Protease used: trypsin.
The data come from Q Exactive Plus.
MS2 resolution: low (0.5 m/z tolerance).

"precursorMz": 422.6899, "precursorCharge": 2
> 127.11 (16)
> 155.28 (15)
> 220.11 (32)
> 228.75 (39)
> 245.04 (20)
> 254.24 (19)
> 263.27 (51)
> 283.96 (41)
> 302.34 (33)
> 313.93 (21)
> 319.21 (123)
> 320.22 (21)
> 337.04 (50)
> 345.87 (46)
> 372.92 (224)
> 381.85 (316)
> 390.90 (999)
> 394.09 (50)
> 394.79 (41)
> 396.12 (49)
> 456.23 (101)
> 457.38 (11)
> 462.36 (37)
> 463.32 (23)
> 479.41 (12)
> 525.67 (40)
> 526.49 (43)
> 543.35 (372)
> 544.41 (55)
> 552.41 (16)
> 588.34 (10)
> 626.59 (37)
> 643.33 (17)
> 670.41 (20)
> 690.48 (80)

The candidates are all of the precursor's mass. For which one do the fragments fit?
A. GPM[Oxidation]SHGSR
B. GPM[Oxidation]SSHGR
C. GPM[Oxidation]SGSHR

Option A, GPM[Oxidation]SHGSR.

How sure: very strong, 99%
Identified fragments: 543.35 y5, 319.21 y3, 456.23 y4, 690.48 y6, 544.41 y5 M+1, 345.87 y6++, 228.75 y4++, 670.41 b7, 457.38 y4 M+1